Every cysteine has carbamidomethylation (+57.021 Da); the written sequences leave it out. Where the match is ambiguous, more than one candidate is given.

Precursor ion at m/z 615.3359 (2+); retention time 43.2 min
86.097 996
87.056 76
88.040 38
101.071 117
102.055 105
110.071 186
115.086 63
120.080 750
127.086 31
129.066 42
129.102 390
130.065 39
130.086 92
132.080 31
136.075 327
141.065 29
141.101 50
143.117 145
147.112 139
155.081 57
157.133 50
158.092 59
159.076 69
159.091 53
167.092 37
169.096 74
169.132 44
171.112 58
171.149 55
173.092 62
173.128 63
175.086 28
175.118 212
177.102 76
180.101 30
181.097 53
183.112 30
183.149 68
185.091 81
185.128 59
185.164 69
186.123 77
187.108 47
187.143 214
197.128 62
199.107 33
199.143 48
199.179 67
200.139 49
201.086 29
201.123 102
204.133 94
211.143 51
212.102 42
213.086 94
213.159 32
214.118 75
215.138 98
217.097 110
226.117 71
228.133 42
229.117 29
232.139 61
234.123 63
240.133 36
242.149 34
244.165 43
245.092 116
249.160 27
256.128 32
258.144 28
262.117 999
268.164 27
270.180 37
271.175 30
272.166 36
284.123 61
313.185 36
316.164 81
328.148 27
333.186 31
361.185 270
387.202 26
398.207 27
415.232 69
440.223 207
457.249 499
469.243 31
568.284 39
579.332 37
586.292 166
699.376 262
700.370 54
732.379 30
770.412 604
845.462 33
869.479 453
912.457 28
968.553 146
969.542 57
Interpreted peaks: no assignments
Candidates: none found

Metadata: Sample species: Phaeodactylum tricornutum. The sample: material: cells. The enzyme used for digestion was trypsin. Analysis was carried out on Q Exactive Plus.